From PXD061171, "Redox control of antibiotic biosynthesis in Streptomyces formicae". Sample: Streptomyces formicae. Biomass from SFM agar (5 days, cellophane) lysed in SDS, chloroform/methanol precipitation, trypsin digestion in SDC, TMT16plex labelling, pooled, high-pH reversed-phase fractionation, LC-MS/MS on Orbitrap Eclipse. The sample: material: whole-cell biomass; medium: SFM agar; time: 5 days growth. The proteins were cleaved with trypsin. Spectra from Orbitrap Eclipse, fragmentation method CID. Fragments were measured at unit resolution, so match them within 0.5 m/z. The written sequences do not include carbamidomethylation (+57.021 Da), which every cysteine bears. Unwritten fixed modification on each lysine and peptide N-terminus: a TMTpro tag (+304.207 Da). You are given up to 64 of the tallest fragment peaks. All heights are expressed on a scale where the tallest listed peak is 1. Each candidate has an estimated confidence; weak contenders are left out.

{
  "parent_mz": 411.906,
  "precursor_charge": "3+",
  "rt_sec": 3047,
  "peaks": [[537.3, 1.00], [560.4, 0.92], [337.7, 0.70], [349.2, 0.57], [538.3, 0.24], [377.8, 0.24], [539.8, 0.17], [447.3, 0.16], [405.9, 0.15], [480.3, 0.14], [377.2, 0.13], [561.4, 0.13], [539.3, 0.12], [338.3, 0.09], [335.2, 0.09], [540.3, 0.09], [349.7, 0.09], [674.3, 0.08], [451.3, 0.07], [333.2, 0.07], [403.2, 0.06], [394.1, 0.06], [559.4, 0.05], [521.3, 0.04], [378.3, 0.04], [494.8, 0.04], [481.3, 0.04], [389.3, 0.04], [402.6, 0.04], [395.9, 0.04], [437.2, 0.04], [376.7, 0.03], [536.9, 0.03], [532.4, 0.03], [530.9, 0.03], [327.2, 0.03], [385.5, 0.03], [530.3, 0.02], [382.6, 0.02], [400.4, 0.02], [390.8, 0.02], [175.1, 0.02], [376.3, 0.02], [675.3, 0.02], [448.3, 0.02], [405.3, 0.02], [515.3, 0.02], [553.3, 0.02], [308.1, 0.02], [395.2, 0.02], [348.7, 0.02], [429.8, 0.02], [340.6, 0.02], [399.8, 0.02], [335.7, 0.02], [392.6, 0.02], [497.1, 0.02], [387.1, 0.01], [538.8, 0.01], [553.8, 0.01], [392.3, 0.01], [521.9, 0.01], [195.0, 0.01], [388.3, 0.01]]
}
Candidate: AALHGFSAR [0.99]
Mods: only the fixed ones; Cleavages seen: 8 of 8; Protein match: Alkaline serine exoprotease A (KY5_0516c, A0A291Q224); Observed mass: 1232.696 Da; Residues whose order the peaks leave open: none
Marked peaks:
* 175.1 = y1
* 333.2 = y3
* 480.3 = y4
* 537.3 = y5
* 674.3 = y6
* 337.7 = y6(2+)
* 376.3 = b1
* 447.3 = b2
* 560.4 = b3
* 349.2 = b4(2+)
* 377.8 = b5(2+)
* 451.3 = b6(2+)
* 494.8 = b7(2+)
* 532.4 = a3
* 405.9 = precursor-H2O(3+)
* 448.3 = b2 iso1
* 481.3 = y4 iso1
* 538.3 = y5 iso1
* 561.4 = b3 iso1
* 675.3 = y6 iso1